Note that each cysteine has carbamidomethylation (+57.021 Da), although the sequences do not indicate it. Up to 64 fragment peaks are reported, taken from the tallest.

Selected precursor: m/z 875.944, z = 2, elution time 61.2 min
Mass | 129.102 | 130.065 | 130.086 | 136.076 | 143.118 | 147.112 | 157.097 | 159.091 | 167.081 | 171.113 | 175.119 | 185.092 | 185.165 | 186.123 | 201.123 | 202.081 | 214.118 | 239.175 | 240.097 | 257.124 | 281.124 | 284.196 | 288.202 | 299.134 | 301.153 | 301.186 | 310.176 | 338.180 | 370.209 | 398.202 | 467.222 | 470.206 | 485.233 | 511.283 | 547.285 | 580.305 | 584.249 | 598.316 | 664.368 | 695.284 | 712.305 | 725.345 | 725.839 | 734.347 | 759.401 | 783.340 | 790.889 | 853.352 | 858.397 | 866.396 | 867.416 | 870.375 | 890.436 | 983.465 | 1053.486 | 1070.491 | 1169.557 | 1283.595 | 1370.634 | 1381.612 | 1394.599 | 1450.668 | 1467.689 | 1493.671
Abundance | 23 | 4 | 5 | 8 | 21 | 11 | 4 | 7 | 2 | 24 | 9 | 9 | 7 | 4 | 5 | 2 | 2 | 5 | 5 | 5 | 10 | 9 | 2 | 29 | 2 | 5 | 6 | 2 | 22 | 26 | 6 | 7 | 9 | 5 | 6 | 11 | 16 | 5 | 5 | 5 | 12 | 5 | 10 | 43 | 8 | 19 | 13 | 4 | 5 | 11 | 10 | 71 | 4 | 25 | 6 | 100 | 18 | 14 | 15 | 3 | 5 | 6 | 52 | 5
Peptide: GILPSNVSISAQNCYK
Est. probability: 0.99
Molecular formula: C75H123N21O25S | Matched intensity: 80% | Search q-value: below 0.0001 | Source protein: Triosephosphate isomerase (100114064, A0A7M7IUE0) | Location: 52-67 | Observed mass: 1749.873 Da | Stretches of unproven order: G1-I2
Identified fragments:
147.11,y1
310.18,y2
470.21,y3
584.25,y4
712.31,y5
783.34,y6
870.38,y7
983.47,y8
1070.49,y9
1169.56,y10
1283.60,y11
1370.63,y12
1467.69,y13
734.35,y13^2
790.89,y14^2
171.11,b2
284.20,b3
129.10,y1-18
130.09,y1-17
695.28,y5-17
853.35,y7-17
1450.67,y13-17
725.35,y13-18^2
725.84,y13-17^2
664.37,b7-17
143.12,a2
157.10,internal-PS-28
167.08,internal-PS-18
185.09,internal-PS
186.12,internal-NV-28
201.12,internal-SI
202.08,internal-SN
214.12,internal-NV
281.12,internal-PSN-18
299.13,internal-PSN
398.20,internal-PSNV
485.23,internal-PSNVS
598.32,internal-PSNVSI
136.08,imm. Y

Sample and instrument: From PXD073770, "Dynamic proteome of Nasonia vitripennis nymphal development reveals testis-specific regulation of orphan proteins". Derived from Nasonia vitripennis. Digested with trypsin. Data were collected on Q Exactive HF.